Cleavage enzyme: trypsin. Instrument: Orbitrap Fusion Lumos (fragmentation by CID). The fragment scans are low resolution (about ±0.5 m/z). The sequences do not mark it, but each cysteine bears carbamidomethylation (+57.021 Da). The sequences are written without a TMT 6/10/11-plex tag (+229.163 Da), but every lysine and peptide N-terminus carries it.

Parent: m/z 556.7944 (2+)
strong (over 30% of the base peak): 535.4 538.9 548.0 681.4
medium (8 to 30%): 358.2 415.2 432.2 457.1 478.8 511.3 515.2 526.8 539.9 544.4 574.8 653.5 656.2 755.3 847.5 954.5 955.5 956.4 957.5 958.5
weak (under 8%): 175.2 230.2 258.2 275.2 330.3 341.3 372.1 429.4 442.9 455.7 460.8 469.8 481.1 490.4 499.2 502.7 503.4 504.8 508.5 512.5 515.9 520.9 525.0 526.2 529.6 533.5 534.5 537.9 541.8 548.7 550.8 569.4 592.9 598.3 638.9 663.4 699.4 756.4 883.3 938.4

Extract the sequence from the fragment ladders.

The precursor ion at m/z 556.7944 carries charge 2+, so its neutral mass is 1111.574 Da.

Starting from water plus a proton (19.018), the y series reads from the C-terminus:
y1 175.2: +156.2 = R
y3 432.2: +257.0 = perhaps A + W, or C(+57.02) + P, or E + Q, or R + T (order unknown)
y4 569.4: +137.2 = H
y5 656.2: +86.8 = S
y6 755.3: +99.1 = V
How far from the last y ion to MH+? 357.3 = Q with the terminal +229.16

b ions: N-terminus first, starting mass one proton (1.007):
b1 358.2: +357.2 = Q with the terminal +229.16
b2 457.1: +98.9 = V
b3 544.4: +87.3 = S
b4 681.4: +137.0 = H
b6 938.4: +257.0 = perhaps A + W, or C(+57.02) + P, or E + Q, or R + T (order unknown)
Difference between MH+ less water and the last b ion: 156.2 = R

Putting the steps together: QVSH<257.0>R. This is not a full sequence.

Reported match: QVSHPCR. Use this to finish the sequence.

257.0: PC[Carbamidomethyl], 257.083 by calculation
The peptide's calculated mass is 1111.576 Da.

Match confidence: fairly confident, 95%
Assignments: parent-H2O++ at 548.0, b4 at 681.4, y6 at 755.3, b1 at 358.2, y5 at 656.2, y3 at 432.2, y3-NH3 at 415.2, b2 at 457.1, b3 at 544.4, a1 at 330.3, b6 at 938.4, b4-H2O at 663.4, y1 at 175.2, y6 isotope at 756.4, y4 at 569.4, a2 at 429.4